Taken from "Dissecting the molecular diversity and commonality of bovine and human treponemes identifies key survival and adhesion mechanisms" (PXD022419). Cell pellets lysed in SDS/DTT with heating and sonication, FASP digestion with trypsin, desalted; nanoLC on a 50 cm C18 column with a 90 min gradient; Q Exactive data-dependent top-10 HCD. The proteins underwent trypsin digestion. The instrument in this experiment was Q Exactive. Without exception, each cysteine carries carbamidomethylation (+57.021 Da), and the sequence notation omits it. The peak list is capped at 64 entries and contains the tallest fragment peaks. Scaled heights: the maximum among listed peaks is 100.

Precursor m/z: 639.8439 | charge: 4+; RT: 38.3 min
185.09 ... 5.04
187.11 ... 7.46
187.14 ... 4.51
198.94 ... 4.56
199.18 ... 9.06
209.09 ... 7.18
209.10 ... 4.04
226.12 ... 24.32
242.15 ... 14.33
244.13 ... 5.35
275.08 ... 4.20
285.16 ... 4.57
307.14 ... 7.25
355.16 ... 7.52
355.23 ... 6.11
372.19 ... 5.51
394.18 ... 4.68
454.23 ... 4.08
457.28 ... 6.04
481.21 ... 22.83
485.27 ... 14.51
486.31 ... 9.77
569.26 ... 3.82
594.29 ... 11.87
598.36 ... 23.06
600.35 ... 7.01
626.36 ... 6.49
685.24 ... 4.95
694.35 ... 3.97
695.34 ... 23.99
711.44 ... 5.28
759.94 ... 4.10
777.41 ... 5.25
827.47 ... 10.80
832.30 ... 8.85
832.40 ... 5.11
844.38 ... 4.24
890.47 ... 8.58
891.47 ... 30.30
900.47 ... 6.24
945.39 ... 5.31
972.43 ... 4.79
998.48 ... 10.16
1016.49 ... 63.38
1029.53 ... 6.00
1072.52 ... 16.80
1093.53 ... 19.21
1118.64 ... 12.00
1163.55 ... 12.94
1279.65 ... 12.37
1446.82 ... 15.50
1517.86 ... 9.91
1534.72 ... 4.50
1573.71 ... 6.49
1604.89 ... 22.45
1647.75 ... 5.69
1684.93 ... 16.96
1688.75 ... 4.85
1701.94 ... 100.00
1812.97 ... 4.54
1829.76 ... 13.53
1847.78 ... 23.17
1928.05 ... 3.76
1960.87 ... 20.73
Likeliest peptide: ETAAVASPQPSATARPPVQAPTGPVR (tentative)
Peaks accounted for:
185.09 ... 5.04 [none]
187.11 ... 7.46 [none]
187.14 ... 4.51 [none]
198.94 ... 4.56 [none]
199.18 ... 9.06 [none]
209.09 ... 7.18 [none]
209.10 ... 4.04 [none]
226.12 ... 24.32 [none]
242.15 ... 14.33 [int AAV]
244.13 ... 5.35 [none]
275.08 ... 4.20 [none]
285.16 ... 4.57 [none]
307.14 ... 7.25 [none]
355.16 ... 7.52 [b4-H2O+]
355.23 ... 6.11 [none]
372.19 ... 5.51 [none]
394.18 ... 4.68 [none]
454.23 ... 4.08 [b5-H2O+]
457.28 ... 6.04 [none]
481.21 ... 22.83 [none]
485.27 ... 14.51 [none]
486.31 ... 9.77 [none]
569.26 ... 3.82 [none]
594.29 ... 11.87 [none]
598.36 ... 23.06 [none]
600.35 ... 7.01 [none]
626.36 ... 6.49 [y6+]
685.24 ... 4.95 [none]
694.35 ... 3.97 [none]
695.34 ... 23.99 [none]
711.44 ... 5.28 [none]
759.94 ... 4.10 [none]
777.41 ... 5.25 [none]
827.47 ... 10.80 [none]
832.30 ... 8.85 [none]
832.40 ... 5.11 [none]
844.38 ... 4.24 [none]
890.47 ... 8.58 [none]
891.47 ... 30.30 [none]
900.47 ... 6.24 [none]
945.39 ... 5.31 [none]
972.43 ... 4.79 [none]
998.48 ... 10.16 [none]
1016.49 ... 63.38 [none]
1029.53 ... 6.00 [none]
1072.52 ... 16.80 [none]
1093.53 ... 19.21 [none]
1118.64 ... 12.00 [y11+]
1163.55 ... 12.94 [none]
1279.65 ... 12.37 [none]
1446.82 ... 15.50 [y14+]
1517.86 ... 9.91 [y15+]
1534.72 ... 4.50 [none]
1573.71 ... 6.49 [none]
1604.89 ... 22.45 [y16+]
1647.75 ... 5.69 [none]
1684.93 ... 16.96 [none]
1688.75 ... 4.85 [none]
1701.94 ... 100.00 [y17+]
1812.97 ... 4.54 [y18-NH3+]
1829.76 ... 13.53 [none]
1847.78 ... 23.17 [none]
1928.05 ... 3.76 [none]
1960.87 ... 20.73 [none]
Apparently also in the isolation window: DKGAIIICNSDAHFPSHTISSCK, 4+, precursor 640.31. Ions: b2+ at 244.13, y2+ at 307.14, b4+ at 372.19, y3+ at 394.18, y4+ at 481.21, b5+ at 485.27, y5+ at 594.29, b6+ at 598.36, y6+ at 695.34, b7+ at 711.44, y7+ at 832.40, y9+ at 1016.49, y10+ at 1163.55, y14+ at 1573.71, y16+ at 1847.78, y17+ at 1960.87